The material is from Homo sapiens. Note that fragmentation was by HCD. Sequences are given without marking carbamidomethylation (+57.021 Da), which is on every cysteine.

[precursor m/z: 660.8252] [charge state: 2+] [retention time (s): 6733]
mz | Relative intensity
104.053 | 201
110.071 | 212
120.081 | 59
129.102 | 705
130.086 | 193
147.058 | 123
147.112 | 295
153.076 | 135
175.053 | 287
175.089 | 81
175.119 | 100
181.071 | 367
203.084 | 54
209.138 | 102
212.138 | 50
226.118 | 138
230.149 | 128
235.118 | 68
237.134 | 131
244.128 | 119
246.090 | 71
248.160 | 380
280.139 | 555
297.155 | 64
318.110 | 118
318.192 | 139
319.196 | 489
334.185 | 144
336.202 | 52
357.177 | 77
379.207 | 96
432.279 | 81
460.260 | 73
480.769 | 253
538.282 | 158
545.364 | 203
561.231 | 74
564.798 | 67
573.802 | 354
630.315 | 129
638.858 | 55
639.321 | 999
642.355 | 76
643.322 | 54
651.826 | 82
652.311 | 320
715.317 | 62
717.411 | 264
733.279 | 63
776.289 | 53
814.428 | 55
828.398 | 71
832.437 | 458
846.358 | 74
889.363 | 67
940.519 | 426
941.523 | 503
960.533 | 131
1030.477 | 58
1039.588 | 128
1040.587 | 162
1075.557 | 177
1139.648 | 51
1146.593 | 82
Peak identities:
y1: 147.112
y2: 248.160
y3: 319.196
y4: 432.279
y5: 545.364
y7: 717.411
y8: 832.437
y9: 960.533
y9(2+): 480.769
y10: 1075.557
y10(2+): 538.282
y11: 1146.593
y11(2+): 573.802
b1: 175.053
b2: 246.090
b7: 776.289
b8: 889.363
y1-H2O: 129.102
y1-NH3: 130.086
y2-H2O: 230.149
y8-H2O: 814.428
y11-H2O(2+): 564.798
a1: 147.058
parent-NH3(2+): 652.311
int. DK: 244.128
Imm-M: 104.053
Peptide matches:
1. [Carbamyl]-MADKDGDLIATK (high)
Modified residues: carbamylation on the N-terminus; Theoretical neutral mass: 1319.6391 Da; Bonds covered: 10 of 11; Protein match: Calumenin (CALU, O43852); Position in protein: 162-173; Protein's organism: Homo sapiens; Precursor neutral mass: 1319.636 Da; Stretches of unproven order: G6-D7